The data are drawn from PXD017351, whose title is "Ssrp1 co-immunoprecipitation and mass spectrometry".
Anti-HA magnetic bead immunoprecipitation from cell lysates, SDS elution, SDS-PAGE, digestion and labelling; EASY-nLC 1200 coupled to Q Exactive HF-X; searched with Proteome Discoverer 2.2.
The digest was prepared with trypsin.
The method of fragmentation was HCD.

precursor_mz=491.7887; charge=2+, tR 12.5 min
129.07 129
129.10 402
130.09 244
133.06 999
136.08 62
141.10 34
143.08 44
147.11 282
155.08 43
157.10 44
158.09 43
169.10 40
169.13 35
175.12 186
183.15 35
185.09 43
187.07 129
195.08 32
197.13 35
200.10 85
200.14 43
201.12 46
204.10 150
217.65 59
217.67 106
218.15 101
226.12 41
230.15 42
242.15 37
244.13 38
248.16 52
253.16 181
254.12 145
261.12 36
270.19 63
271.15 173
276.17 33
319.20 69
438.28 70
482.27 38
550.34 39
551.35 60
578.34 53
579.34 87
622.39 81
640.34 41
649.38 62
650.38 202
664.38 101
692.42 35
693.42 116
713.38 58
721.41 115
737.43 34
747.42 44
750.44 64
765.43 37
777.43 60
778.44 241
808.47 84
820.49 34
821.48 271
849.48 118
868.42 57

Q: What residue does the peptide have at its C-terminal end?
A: Lysine, K.

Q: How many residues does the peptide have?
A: The peptide is 9 residues long.

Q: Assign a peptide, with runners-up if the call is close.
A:
1. IRPAPETAK (99%)

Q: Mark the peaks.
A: 129.10 = y1-18 | 147.11 = y1 | 130.09 = y1-17 | 253.16 = b2-17 | 218.15 = y2 | 664.38 = b6 | 438.28 = b4 | 319.20 = y3 | 270.19 = b2 | 713.38 = y7 | 201.12 = y2-17 | 747.42 = b7-18 | 200.14 = y2-18 | 765.43 = b7 | 737.43 = a7

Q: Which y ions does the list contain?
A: y1, y2, y3 and y7.

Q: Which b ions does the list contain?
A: b2, b4, b6 and b7.